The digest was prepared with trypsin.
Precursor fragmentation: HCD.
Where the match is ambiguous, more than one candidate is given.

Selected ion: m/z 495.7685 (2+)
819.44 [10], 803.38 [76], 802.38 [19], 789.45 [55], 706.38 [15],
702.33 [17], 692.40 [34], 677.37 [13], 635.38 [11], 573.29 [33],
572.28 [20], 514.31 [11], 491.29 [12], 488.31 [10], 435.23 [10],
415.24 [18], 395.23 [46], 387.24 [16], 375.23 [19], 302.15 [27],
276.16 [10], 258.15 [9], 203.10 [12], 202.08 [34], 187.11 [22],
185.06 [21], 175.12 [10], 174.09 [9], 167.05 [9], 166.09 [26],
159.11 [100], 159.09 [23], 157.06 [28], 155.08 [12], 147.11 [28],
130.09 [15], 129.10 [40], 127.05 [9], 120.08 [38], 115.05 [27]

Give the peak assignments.
y1 +K 147.11, y2 +E 276.16, y3 +V 375.23, y4 +I 488.31, y5 +F 635.38, y6 +G 692.40, y7 +P 789.45, y7(2+) 395.23, b2 +SN 202.08, y1-H2O 129.10, y1-NH3 130.09, y2-H2O 258.15, b2-NH3 185.06, a2 174.09, PGF internal 302.15, PGFI internal 415.24, PGFIV internal 514.31, imm F 120.08

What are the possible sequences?
SNPGFIVEK, near certain

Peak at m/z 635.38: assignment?
Ion y5 is the peak at m/z 635.38: the last 5 residues (FIVEK), charge 1+.

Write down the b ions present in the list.
b2.